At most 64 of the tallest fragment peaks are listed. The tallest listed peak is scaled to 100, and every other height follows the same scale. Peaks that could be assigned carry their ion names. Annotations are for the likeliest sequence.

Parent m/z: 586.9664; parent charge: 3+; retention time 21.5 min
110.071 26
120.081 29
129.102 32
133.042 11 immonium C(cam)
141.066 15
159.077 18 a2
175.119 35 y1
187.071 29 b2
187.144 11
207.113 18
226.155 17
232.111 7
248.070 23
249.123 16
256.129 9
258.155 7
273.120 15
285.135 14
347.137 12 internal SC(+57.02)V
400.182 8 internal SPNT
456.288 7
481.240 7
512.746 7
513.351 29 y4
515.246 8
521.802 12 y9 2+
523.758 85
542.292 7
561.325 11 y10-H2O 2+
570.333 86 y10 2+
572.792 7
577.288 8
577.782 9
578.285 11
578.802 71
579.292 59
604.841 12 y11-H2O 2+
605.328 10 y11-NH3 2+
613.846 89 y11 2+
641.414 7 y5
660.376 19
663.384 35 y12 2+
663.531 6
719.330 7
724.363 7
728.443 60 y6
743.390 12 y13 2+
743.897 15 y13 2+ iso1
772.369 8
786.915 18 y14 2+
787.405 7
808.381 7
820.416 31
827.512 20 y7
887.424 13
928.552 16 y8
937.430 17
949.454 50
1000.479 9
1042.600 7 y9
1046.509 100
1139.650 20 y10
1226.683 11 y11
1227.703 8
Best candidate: ADSC(+57.02)VSPNTVSQPLKR, probability 0.99
Mods: carbamidomethylation on C4 | Molecular formula: C72H123N23O26S | Theoretical neutral mass: 1757.8730 Da | Intensity explained: 42% | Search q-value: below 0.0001 | Source protein: Nascent polypeptide-associated complex subunit alpha, muscle-specific form (Naca, P70670) | Species: Mus musculus | Neutral mass: 1757.877 Da | Order not shown by the fragments: A1-D2, P13-K15

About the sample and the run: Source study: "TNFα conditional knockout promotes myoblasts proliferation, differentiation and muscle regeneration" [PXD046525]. The sample was taken from Mus musculus. The study asks how loss of TNFα in muscle affects myoblast differentiation and which proteins in the TNFα pathway change. Primary myoblasts from floxed control and TNFα conditional knockout mice were differentiated for 2 days, and their nuclear and cytoplasmic proteins were profiled separately. Experimental condition: material: primary myoblasts; genotype: floxed control (Tnf flox); time: 2 days differentiation; extract: nuclear protein fraction. The digesting enzyme was trypsin. Spectra from Orbitrap Exploris 480, fragmentation method HCD.